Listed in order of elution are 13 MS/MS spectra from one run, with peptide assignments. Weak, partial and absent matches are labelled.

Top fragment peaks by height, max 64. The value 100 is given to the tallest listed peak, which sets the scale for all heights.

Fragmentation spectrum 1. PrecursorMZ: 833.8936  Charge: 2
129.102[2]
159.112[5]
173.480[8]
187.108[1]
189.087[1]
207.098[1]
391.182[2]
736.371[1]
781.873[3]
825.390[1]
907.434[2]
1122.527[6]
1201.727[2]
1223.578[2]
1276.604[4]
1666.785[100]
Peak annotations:
159.112,a2
187.108,b2
189.087,y2-H2O
207.098,y2
391.182,y4
907.434,y9
1122.527,y12
1223.578,y13
1276.604,b14
1666.785,prec
Best hit: SVEGATGSAVKSDSPSTS, probability 90%
Chemical formula: C66H111N19O31; Backbone bonds with an ion: 6 of 17; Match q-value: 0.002

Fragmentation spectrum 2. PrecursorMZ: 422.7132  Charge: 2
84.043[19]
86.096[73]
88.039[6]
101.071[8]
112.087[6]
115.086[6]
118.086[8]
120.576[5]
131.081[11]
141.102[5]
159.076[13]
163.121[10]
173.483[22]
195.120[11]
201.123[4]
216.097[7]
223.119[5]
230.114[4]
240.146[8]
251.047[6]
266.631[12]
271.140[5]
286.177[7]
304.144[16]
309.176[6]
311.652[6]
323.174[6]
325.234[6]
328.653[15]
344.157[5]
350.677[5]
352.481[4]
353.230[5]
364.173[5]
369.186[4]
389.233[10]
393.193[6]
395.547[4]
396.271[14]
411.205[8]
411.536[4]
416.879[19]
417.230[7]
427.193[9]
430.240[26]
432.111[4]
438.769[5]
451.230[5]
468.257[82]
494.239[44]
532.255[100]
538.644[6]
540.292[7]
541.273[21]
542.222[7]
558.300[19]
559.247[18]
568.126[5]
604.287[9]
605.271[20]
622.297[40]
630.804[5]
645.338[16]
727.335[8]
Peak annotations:
118.086,y1
131.081,a2
159.076,b2
230.114,b3
286.177,y3
344.157,b4
427.193,b5-H2O
542.222,b6-NH3
559.247,b6
727.335,b8
Best hit: SAANTNPAV, probability 90%
Chemical formula: C34H57N11O14; Backbone bonds with an ion: 5 of 8; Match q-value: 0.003

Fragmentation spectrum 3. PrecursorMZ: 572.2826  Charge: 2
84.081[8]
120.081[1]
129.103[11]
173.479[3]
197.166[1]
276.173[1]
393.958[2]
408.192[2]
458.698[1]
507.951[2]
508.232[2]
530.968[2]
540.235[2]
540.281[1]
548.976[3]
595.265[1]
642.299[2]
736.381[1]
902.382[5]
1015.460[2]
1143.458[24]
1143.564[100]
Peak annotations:
84.081,immonium K-NH3
120.081,immonium F
408.192,y3
508.232,y8++
540.281,prec-CH4SO++
642.299,y5
736.381,b6
902.382,y7
1015.460,y8
1143.564,prec
Best hit: KIMESFKNM[Oxidation], probability 90%
Chemical formula: C49H82N12O15S2; Backbone bonds with an ion: 4 of 8; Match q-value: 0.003

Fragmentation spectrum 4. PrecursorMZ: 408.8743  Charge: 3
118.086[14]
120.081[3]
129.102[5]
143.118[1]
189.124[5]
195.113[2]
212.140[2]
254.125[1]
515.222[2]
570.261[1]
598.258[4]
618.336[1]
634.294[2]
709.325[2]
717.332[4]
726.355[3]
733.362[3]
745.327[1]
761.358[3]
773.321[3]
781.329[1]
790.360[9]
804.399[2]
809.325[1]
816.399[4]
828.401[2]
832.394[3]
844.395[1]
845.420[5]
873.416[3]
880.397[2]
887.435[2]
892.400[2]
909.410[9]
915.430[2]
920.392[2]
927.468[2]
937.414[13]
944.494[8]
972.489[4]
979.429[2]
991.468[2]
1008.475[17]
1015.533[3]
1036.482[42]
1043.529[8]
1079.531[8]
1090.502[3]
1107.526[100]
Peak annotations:
118.086,y1
120.081,immonium F
189.124,y2
212.140,b2-CH4SO
515.222,int. DENR
726.355,b6-CH4SO
773.321,b6-NH3
790.360,b6
873.416,b7-CH4SO
920.392,b7-NH3
937.414,b7
972.489,b8-CH4SO
1036.482,b8
1043.529,b9-CH4SO
1079.531,a9
1090.502,b9-NH3
1107.526,b9
Best hit: KM[Oxidation]DENRFVAV, probability 90%
Chemical formula: C52H85N15O17S; Backbone bonds with an ion: 4 of 9; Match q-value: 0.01

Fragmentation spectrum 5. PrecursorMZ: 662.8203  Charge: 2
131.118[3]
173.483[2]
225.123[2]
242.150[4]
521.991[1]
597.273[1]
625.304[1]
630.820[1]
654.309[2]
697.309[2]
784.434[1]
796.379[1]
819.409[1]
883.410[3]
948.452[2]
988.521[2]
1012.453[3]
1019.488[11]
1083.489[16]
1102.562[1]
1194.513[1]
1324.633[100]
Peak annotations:
225.123,b2-NH3
242.150,b2
597.273,y11-H2O++
625.304,b11++
630.820,prec-CH4SO++
654.309,prec-NH3++
697.309,y6
784.434,b7
796.379,y7
819.409,y8-CH4SO
883.410,y8
948.452,y9-CH4SO
988.521,b9
1012.453,y9
1019.488,y10-CH4SO
1083.489,y10
1102.562,b10
1194.513,y11-NH3
1324.633,prec
Best hit: LQAESVRGFNM[Oxidation]G, probability 99%
Chemical formula: C55H89N17O19S; Backbone bonds with an ion: 9 of 11; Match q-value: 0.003

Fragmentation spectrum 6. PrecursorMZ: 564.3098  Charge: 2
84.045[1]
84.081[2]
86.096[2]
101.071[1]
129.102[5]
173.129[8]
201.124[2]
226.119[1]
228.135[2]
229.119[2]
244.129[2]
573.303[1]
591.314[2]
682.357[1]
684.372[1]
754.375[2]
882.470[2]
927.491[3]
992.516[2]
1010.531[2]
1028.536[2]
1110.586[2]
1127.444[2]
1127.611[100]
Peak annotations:
84.045,immonium Q-NH3
84.081,immonium K-NH3
86.096,immonium L/I
101.071,immonium Q
173.129,a2
201.124,b2
228.135,y2-H2O
229.119,y2-NH3
573.303,b5-H2O
591.314,b5
684.372,y5
754.375,b6
882.470,b7
927.491,y7
992.516,b8-H2O
1010.531,b8
1127.611,prec
Best hit: SLDKFYKQV, probability 99%
Chemical formula: C53H82N12O15; Backbone bonds with an ion: 6 of 8; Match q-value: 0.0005

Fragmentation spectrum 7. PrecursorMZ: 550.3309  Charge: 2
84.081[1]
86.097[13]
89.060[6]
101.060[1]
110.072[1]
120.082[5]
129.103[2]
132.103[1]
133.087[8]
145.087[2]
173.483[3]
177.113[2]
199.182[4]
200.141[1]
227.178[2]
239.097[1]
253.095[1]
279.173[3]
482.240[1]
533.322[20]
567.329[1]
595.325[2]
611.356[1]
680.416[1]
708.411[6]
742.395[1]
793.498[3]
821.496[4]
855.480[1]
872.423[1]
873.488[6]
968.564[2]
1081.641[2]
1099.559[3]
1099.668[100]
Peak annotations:
84.081,immonium K-NH3
86.097,immonium L/I
110.072,immonium H
120.082,immonium F
132.103,y1
199.182,a2
227.178,b2
279.173,y2
482.240,int. TKDH
680.416,a6
708.411,b6
793.498,a7
821.496,b7
855.480,y7-H2O
873.488,y7
968.564,b8
1099.668,prec
Best hit: LLTKDHIFL, probability 98%
Chemical formula: C53H86N12O13; Backbone bonds with an ion: 4 of 8; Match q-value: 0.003

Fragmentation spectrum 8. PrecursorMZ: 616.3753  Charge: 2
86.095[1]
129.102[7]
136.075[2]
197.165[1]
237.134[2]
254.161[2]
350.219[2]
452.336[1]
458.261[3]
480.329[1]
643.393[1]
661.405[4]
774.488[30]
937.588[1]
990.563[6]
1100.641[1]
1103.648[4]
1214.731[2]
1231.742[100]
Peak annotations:
86.095,immonium L/I
136.075,immonium Y
458.261,b4
480.329,int. PRLL
643.393,int. PRLLY
774.488,y6
937.588,b8
990.563,y8
1100.641,b9
1103.648,y9
1231.742,prec
Best hit: KLTDPRLLYI, probability 95%
Chemical formula: C58H98N14O15; Backbone bonds with an ion: 5 of 9; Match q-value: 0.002

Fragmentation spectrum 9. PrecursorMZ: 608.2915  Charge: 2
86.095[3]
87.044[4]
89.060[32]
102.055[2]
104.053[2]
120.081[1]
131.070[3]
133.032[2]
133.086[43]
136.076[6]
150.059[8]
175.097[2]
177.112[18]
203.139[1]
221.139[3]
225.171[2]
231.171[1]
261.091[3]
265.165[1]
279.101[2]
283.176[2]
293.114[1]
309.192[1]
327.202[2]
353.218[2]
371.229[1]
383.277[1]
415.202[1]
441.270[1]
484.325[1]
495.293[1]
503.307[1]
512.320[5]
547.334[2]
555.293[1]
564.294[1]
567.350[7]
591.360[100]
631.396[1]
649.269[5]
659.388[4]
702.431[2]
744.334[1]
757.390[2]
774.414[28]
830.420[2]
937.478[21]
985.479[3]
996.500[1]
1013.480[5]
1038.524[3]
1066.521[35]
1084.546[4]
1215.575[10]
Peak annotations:
86.095,immonium L/I
102.055,immonium E
104.053,immonium M
120.081,immonium F
136.076,immonium Y
150.059,y1
261.091,y2-H2O
279.101,y2
383.277,b3
484.325,a4
495.293,b4-NH3
512.320,b4
631.396,a5
659.388,b5
757.390,b6-NH3
774.414,b6
937.478,b7
1038.524,a8
1066.521,b8
1215.575,prec
Best hit: RILEFDYEM, probability 99%
Chemical formula: C55H82N12O17S; Backbone bonds with an ion: 6 of 8; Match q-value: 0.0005

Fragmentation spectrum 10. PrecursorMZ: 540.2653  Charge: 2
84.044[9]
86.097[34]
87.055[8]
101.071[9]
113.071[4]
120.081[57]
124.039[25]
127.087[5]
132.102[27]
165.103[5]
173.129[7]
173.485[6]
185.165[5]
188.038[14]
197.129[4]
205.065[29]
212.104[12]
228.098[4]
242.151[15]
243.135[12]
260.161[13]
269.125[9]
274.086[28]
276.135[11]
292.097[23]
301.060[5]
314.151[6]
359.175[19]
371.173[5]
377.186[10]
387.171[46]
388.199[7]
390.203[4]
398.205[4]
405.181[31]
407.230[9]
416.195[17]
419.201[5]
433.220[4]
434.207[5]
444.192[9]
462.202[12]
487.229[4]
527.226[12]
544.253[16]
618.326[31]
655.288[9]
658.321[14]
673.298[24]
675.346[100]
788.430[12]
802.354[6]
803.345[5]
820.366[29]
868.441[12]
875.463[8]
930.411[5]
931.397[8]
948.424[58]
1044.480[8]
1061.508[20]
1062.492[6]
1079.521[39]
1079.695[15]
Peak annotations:
84.044,immonium Q-NH3
86.097,immonium L/I
87.055,immonium N
101.071,immonium Q
120.081,immonium F
132.102,y1
205.065,b2
212.104,int. PN
228.098,b3-CH4SO
242.151,y2-H2O
243.135,y2-NH3
260.161,y2
269.125,int. GPN
274.086,b3-H2O
276.135,int. FQ
292.097,b3
359.175,int. PNF
377.186,a4
387.171,b4-H2O
390.203,y3-NH3
398.205,b5-CH4SO
405.181,b4
407.230,y3
416.195,int. GPNF
434.207,a5
444.192,b5-H2O
462.202,b5
487.229,int. PNFQ
618.326,y5
655.288,b7-H2O
658.321,y6-NH3
673.298,b7
675.346,y6
788.430,y7
802.354,b8-H2O
803.345,b8-NH3
820.366,b8
875.463,y8
930.411,b9-H2O
931.397,b9-NH3
948.424,b9
1079.521,prec
Best hit: GM[Oxidation]SIGPNFQL, probability 99%
Chemical formula: C47H74N12O15S; Backbone bonds with an ion: 7 of 9; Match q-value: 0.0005

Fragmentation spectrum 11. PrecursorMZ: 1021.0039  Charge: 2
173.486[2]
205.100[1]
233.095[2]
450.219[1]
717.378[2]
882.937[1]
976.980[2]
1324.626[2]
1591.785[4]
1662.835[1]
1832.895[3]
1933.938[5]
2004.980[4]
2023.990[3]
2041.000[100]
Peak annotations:
205.100,a2
233.095,b2
450.219,y5
717.378,y8
1324.626,b11
1591.785,b14
1662.835,b15
1832.895,b17-H2O
1933.938,b18-H2O
2041.000,prec
Best hit: TMMEVFLQEKSPAVATSTA, probability 60%

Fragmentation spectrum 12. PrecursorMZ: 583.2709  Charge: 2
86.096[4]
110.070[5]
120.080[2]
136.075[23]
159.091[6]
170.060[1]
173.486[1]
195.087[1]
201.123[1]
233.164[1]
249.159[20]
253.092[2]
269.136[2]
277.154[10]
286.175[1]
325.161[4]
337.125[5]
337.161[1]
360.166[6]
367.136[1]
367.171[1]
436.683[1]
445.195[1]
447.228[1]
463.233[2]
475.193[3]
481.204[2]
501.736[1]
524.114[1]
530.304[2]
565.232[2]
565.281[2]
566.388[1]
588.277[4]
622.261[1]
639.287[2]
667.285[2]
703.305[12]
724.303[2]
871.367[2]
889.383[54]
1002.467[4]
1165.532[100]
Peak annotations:
86.096,immonium L/I
110.070,immonium H
120.080,immonium F
136.075,immonium Y
159.091,immonium W
195.087,int. HG
249.159,a2
253.092,int. DH
277.154,b2
360.166,y3
445.195,y7++
463.233,b3
475.193,y4
481.204,int. DLDH
501.736,y8++
588.277,y5
703.305,y6
871.367,y7-H2O
889.383,y7
1002.467,y8
1165.532,prec
Best hit: YLWDLDHGF, probability 99%
Chemical formula: C57H72N12O15; Backbone bonds with an ion: 6 of 8; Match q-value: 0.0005

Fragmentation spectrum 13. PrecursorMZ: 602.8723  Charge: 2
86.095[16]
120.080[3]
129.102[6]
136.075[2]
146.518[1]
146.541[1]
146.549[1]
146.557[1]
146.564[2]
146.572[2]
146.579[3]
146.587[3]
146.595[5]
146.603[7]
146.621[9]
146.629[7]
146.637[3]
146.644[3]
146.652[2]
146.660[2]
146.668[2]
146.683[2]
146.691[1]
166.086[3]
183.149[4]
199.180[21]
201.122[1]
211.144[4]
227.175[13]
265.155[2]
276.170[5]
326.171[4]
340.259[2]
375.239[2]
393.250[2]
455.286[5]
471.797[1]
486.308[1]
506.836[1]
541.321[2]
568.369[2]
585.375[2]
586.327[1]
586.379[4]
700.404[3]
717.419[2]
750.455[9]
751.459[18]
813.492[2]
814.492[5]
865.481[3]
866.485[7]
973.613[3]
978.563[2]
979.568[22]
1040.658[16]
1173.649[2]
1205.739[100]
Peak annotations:
86.095,immonium L/I
120.080,immonium F
166.086,y1
199.180,a2
227.175,b2
265.155,y2
326.171,int. LDP
340.259,b3
375.239,y3-H2O
393.250,y3
455.286,b4
486.308,int. PIFK
585.375,int. PIFKV
750.455,y6
865.481,y7
978.563,y8
Best hit: LILDPIFKVF, probability 99%
Chemical formula: C62H97N11O13; Backbone bonds with an ion: 6 of 9; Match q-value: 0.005

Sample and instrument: The analysed material came from Homo sapiens. Conditions of this sample: run type: fraction series; strain: SK-N-MC expressing HLA-A*02:01; material: cells; health: Ewing sarcoma; treatment: untreated; extract: HLA class I peptides (bb7.2 immunoprecipitation); fraction: 8. No protease was added before measurement. The instrument in this experiment was Orbitrap Fusion.